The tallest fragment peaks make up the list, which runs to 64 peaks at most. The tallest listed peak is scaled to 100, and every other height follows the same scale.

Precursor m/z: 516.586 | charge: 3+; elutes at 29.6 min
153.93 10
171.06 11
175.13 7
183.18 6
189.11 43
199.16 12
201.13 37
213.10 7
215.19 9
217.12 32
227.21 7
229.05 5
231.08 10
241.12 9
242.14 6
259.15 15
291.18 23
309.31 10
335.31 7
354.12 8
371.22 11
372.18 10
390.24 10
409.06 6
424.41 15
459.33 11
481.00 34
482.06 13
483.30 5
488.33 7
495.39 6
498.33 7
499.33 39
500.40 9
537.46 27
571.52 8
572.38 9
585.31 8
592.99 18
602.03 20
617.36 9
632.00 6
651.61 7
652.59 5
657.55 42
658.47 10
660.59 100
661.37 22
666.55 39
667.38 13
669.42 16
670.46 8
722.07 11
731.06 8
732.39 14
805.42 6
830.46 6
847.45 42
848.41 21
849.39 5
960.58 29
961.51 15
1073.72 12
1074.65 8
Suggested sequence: SEEELLDDVKNEK
Reliability: 99%
Modified residues: none; Molecular formula: C64H106N16O28; Calculated mass: 1546.7362 Da; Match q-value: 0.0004
Labelled peaks: {"390.24": "y3 +NEK", "617.36": "y5 +VK", "309.31": "y5(2+)", "732.39": "y6 +D", "847.45": "y7 +D", "424.41": "y7(2+)", "960.58": "y8 +L", "481.00": "y8(2+)", "1073.72": "y9 +L", "537.46": "y9(2+)", "602.03": "y10(2+) +E", "666.55": "y11(2+) +E", "731.06": "y12(2+) +E", "217.12": "b2 +SE", "259.15": "y2-17", "830.46": "y7-17", "592.99": "y10-18(2+)", "657.55": "y11-18(2+)", "722.07": "y12-18(2+)", "199.16": "b2-18", "189.11": "a2", "848.41": "y7 13C", "961.51": "y8 13C", "1074.65": "y9 13C"}

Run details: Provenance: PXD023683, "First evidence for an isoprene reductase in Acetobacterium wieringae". Conditions of this sample: organism: enrichment culture (Acetobacterium wieringae and Comamonas sp.); material: cells; medium: H2/bicarbonate minimal medium; treatment: no isoprene; time: 10 days. Peptides were generated by digestion with trypsin. Acquired on Orbitrap Fusion Lumos with HCD. MS2 resolution: low (0.5 m/z tolerance).